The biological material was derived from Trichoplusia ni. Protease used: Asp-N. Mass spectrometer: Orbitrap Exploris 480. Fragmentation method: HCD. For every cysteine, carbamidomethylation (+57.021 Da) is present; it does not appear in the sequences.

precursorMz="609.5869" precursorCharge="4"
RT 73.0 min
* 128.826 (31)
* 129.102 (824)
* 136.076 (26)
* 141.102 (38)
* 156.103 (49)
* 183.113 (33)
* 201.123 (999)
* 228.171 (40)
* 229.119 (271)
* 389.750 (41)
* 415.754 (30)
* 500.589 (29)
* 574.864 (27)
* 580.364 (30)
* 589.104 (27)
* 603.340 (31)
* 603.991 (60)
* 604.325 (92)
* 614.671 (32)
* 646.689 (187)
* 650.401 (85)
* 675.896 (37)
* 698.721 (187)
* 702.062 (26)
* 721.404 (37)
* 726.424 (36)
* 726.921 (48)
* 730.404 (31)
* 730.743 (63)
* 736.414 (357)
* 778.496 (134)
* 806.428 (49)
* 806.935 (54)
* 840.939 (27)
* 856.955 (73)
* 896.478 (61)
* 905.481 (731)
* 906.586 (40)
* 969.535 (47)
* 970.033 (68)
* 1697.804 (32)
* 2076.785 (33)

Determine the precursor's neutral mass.
Applying (m/z − 1.00728) × 4 yields 2434.318 Da.

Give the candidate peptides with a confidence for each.
1) DILGVKPTCTSDELKKAYRKL	0.99

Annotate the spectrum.
  136.076 Imm-Y
  201.123 a(2)
  228.171 internal-VK
  229.119 b(2)
  389.750 y(6)++
  574.864 y(9)++
  603.991 y(15)+++
  604.325 y(15)+++ 13C
  646.689 y(16)+++
  650.401 y(5)
  675.896 y(11)++
  698.721 y(18)+++
  726.424 y(12)++
  726.921 y(12)++ 13C
  736.414 y(19)+++
  778.496 y(6)
  806.428 y(13)++
  806.935 y(13)++ 13C
  856.955 y(14)++
  896.478 y(15)-H2O++
  905.481 y(15)++
  906.586 y(7)
  969.535 y(16)++
  970.033 y(16)++ 13C

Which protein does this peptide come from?
DnaJ homolog subfamily A member 1 (LOC113500490, A0A7E5W8U8), residues 9 to 29.

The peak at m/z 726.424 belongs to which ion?
The peak at m/z 726.424 is y(12)++: the last 12 residues (TSDELKKAYRKL), charge 2+.

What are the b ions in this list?
b2.

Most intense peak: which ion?
The m/z 201.123 peak is a(2), meaning the first 2 residues (DI), charge 1+, minus CO.